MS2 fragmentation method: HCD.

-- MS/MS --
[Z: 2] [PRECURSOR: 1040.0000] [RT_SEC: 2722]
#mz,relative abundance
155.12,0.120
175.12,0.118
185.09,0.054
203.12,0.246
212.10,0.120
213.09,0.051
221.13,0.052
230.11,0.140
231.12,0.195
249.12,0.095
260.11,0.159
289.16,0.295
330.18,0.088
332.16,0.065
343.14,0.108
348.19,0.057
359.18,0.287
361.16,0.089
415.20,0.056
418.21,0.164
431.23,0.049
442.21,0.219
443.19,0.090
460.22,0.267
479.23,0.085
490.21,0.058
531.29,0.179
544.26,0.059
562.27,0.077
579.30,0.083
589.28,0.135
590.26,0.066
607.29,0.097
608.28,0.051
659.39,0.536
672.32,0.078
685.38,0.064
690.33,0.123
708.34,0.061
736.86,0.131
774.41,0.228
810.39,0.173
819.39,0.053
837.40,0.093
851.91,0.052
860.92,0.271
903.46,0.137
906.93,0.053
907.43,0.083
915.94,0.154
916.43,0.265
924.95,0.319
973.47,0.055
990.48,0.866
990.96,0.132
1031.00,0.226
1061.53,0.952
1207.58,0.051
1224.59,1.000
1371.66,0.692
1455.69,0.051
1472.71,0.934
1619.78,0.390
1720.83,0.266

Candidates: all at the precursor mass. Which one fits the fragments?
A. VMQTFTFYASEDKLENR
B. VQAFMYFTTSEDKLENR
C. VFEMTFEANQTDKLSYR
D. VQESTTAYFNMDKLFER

Answer A: VMQTFTFYASEDKLENR. Per candidate, the matched b and y ions number 23 for A, 8 for B, 2 for C and 1 for D.

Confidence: 99%
Ions assigned: {"175.12": "y1", "203.12": "a2", "212.10": "int(QT-H2O)", "221.13": "int(TF-CO)", "230.11": "int(QT)", "231.12": "b2", "249.12": "int(TF)", "260.11": "int(MQ)", "289.16": "y2", "343.14": "int(MQT-H2O)", "359.18": "b3", "361.16": "int(MQT)", "418.21": "y3", "442.21": "b4-H2O", "443.19": "b4-NH3", "460.22": "b4", "531.29": "y4", "579.30": "a5", "589.28": "b5-H2O", "590.26": "b5-NH3", "607.29": "b5", "659.39": "y5", "690.33": "b6-H2O", "708.34": "b6", "736.86": "y12++", "774.41": "y6", "810.39": "y13++", "837.40": "b7-H2O", "851.91": "y14-H2O++", "860.92": "y14++", "903.46": "y7", "915.94": "y15-H2O++", "916.43": "y15-NH3++", "924.95": "y15++", "973.47": "y8-NH3", "990.48": "y8", "1031.00": "precursor-H2O++", "1061.53": "y9", "1224.59": "y10", "1371.66": "y11", "1455.69": "y12-NH3", "1472.71": "y12", "1619.78": "y13", "1720.83": "y14"}